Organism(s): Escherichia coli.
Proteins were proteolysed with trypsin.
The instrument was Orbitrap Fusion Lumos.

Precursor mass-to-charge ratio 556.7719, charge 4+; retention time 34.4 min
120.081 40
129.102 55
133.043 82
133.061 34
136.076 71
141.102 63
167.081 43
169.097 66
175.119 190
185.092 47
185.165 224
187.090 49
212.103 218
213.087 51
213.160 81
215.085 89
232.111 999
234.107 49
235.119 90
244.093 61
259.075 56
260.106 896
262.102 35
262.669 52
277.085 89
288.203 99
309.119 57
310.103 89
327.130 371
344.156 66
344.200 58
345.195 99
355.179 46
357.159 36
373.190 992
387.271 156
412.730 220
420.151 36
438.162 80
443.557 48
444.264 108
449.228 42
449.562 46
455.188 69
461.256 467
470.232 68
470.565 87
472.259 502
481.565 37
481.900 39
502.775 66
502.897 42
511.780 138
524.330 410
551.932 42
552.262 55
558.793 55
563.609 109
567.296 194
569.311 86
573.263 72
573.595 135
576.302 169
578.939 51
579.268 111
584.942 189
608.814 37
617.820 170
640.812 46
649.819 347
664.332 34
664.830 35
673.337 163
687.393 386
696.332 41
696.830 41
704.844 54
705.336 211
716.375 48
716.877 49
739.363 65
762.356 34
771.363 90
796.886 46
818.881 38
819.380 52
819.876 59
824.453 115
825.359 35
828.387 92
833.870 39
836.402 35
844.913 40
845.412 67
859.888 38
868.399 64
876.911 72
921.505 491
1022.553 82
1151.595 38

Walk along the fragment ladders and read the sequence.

The precursor at m/z 556.7719 with charge 4+ has a neutral mass of 2223.058 Da.

The y ions, taken from the C-terminus, build up from water plus a proton (19.018):
y1 175.119: +156.101 = R
y2 288.203: +113.084 = L/I
y3 387.271: +99.068 = V
y4 524.330: +137.059 = H
y5 687.393: +163.063 = Y
y6 824.453: +137.060 = H
y7 921.505: +97.052 = P
y8 1022.553: +101.048 = T
y9 1151.595: +129.042 = E
End of the y ladder to MH+: 1072.47 = an open gap

We read the b series from the N-terminus, starting from a proton (1.007):
b2 260.106: +259.099 = a gap consistent with C(+57.02) + V, or M + Q
b3 373.190: +113.084 = L/I
b4 472.259: +99.069 = V
b5 569.311: +97.052 = P

Given the precursor mass, the b ion at 569.311 and the y ion at 1151.595 break bonds that are 504.17 apart: an open gap

The steps fix {259.099}LVP{504.17}ETPHYHVLR, where a mass stands for residues that they leave open. I and L are not distinguished.

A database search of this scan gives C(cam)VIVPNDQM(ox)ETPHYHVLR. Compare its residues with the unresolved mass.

C(cam)V weighs 259.099, for the gap of 259.099.
NDQM(ox) weighs 504.164, for the gap of 504.17.
Calculated mass 2223.056 Da; observed 2223.058 Da.

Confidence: 99%
Peaks accounted for: y1 +R (175.119) | y2 +L (288.203) | y3 +V (387.271) | y4 +H (524.330) | y4 2+ (262.669) | y5 +Y (687.393) | y5 2+ (344.200) | y6 +H (824.453) | y6 2+ (412.730) | y7 +P (921.505) | y7 2+ (461.256) | y8 +T (1022.553) | y8 2+ (511.780) | y9 +E (1151.595) | y9 2+ (576.302) | y10 2+ +M(ox) (649.819) | y12 2+ +DQ (771.363) | y13 2+ +N (828.387) | y14 2+ +P (876.911) | y14 3+ (584.942) | b2 +C(cam)V (260.106) | b3 +I (373.190) | b4 +V (472.259) | b5 +P (569.311) | y8-H2O 2+ (502.775) | y9-H2O 2+ (567.296) | y10-CH4SO 2+ (617.820) | y10-H2O 2+ (640.812) | y11-H2O 2+ (704.844) | y11-NH3 2+ (705.336) | y12-CH4SO 2+ (739.363) | y12-H2O 2+ (762.356) | y13-H2O 2+ (819.380) | y13-NH3 2+ (819.876) | y14-CH4SO 2+ (844.913) | y14-NH3 2+ (868.399) | b3-H2O (355.179) | a1 (133.043) | a2 (232.111) | a3 (345.195) | a4 (444.264) | internal VI-CO (185.165) | internal PN (212.103) | internal VI (213.160) | internal PH (235.119) | internal DQ (244.093) | internal M(ox)E-H2O (259.075) | internal M(ox)E (277.085) | internal PND (327.130) | internal PNDQ (455.188) | Imm-Y (136.076) | y14-CH4SO 2+ M+1 (845.412)